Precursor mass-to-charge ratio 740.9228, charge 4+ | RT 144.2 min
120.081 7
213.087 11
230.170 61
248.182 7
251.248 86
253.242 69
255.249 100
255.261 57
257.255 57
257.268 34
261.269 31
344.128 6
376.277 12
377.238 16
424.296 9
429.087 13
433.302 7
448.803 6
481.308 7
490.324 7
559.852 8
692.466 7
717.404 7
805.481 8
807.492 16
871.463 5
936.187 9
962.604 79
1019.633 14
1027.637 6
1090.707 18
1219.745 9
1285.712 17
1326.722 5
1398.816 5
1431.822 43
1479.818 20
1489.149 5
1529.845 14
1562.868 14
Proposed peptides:
- [+229.1629]-FIK[+229.1629]N[+0.9840]GVTPDMIEEMYK[+229.1629]K[+229.1629], 98%
Calculated monoisotopic mass: 2959.6574 Da | Error: +1.6 ppm | Bond coverage: 13 of 16 | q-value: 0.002 | Protein's organism: Cyprinodon variegatus | Measured neutral mass: 2959.662 Da | Order not shown by the fragments: P8-D9, Y15-K16
Assignments: imm. F 120.081, whole tag 230.170, internal PDM 344.128, y1+ 376.277, b1+ 377.238, b3++ 424.296, y3++ 448.803, b2+ 490.324, b6++ 559.852, y10++ 871.463, b4+ 962.604, b5+ 1019.633, y4+ 1027.637, b7+ 1219.745, y6+ 1285.712, y7+ 1398.816, b9+ 1431.822, y8+ 1529.845, b10+ 1562.868

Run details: Source species: Cyprinodon variegatus. The sample: run type: fraction series; material: liver; sex: male; TMT mix: 5 ethinyl estradiol 100 ng/L pools and 5 solvent control (DMSO) pools; time: 7 days exposure. For digestion, trypsin was used. The instrument in this experiment was LTQ Orbitrap Elite.